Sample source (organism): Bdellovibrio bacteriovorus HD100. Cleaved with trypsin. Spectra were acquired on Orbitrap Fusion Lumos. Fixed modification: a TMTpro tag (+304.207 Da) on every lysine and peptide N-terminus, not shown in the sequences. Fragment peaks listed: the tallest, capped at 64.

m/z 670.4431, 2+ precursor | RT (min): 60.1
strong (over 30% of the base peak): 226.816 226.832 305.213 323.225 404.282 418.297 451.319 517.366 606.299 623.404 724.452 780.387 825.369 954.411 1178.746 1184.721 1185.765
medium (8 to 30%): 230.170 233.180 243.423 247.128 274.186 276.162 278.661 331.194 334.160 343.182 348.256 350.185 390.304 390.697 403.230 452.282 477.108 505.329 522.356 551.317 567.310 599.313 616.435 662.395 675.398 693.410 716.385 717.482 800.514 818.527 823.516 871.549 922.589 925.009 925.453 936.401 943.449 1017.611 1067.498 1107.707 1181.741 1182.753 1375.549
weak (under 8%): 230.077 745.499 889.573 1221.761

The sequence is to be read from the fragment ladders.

Precursor m/z = 670.4431, charge = 2+, neutral mass = 1338.872 Da.

y series, read from the C-terminus, starting from water plus a proton (19.018):
y1 451.319: +432.301 = K(+304.21)
y2 522.356: +71.037 = A
y3 623.404: +101.048 = T
y4 724.452: +101.048 = T
y5 823.516: +99.064 = V
y6 922.589: +99.073 = V
The gap from the last y ion to the whole peptide (MH+) is 417.29, which corresponds to L/I with the terminal +304.21

Here is the b series, read from the N-terminus and starting from a proton (1.007):
b1 418.297: +417.290 = L/I with the terminal +304.21
b2 517.366: +99.069 = V
b3 616.435: +99.069 = V
b4 717.482: +101.047 = T
b5 818.527: +101.045 = T
b6 889.573: +71.046 = A
From the last b ion to the whole peptide (MH+ - H2O): 432.30 = K(+304.21)

The matched peptide is LVVTTAK, calculated mass 1338.873 Da. The steps do not tell L from I, so the letters chosen there are not shown by the ladders.

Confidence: almost certain, 99%
Peak assignments: intact tag at 305.213; a(1) at 390.304; b(1) at 418.297; y(1) at 451.319; y(2)-NH3 at 505.329; b(2) at 517.366; y(2) at 522.356; b(3) at 616.435; y(3) at 623.404; b(4) at 717.482; y(4) at 724.452; b(5)-H2O at 800.514; b(5) at 818.527; y(5) at 823.516; b(6)-H2O at 871.549; b(6) at 889.573; y(6) at 922.589
Probably co-isolated: VM[+15.9949]NDYLEGSYDEVR, charge 3, m/z 670.65; its peaks: y(2) at 274.186; y(3) at 403.230; b(2) at 551.317; b(4) at 780.387; y(7) at 825.369; b(5) at 943.449; y(8) at 954.411; y(9) at 1067.498